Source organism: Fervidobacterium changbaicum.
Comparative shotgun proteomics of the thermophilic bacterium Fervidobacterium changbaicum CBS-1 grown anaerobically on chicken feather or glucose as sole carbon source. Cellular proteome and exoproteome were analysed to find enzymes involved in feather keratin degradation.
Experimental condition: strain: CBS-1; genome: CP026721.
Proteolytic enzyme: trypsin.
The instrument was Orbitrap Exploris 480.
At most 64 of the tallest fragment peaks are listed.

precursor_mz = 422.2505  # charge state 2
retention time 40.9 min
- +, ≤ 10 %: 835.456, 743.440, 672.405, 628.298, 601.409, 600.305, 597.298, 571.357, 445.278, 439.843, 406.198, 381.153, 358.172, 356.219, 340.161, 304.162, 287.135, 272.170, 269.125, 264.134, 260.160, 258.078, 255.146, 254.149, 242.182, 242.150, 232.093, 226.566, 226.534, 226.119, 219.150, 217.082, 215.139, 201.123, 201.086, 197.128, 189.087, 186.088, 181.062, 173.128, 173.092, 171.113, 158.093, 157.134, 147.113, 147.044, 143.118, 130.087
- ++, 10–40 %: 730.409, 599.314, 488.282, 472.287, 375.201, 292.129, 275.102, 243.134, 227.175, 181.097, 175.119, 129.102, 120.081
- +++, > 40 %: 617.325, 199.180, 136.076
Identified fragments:
* 158.093 = y(1)-NH3
* 173.092 = int. AE-CO
* 175.119 = y(1)
* 199.180 = a(2)
* 201.086 = int. AE
* 215.139 = int. IE-CO
* 227.175 = b(2)
* 243.134 = int. IE
* 287.135 = y(2)-NH3
* 304.162 = y(2)
* 356.219 = b(3)
* 358.172 = y(3)-NH3
* 375.201 = y(3)
* 488.282 = y(4)
* 599.314 = y(5)-H2O
* 600.305 = y(5)-NH3
* 617.325 = y(5)
* 730.409 = y(6)
Possible sequences:
1) LIEIAER (confidence 99%)
Modified residues: none; Calculated mass: 842.4862 Da; Intensity explained: 52%; Bonds covered: 6 of 6; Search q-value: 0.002; Protein: PLP-dependent aminotransferase family protein (CBS1_01045, A0ABX5QUP2); Location: 199-205
Looks chimeric with: VATVSLPR, 2+, precursor 421.76. Ions: b(2) 171.113, y(2) 272.170, y(4) 472.287, y(5) 571.357, y(6) 672.405, y(7) 743.440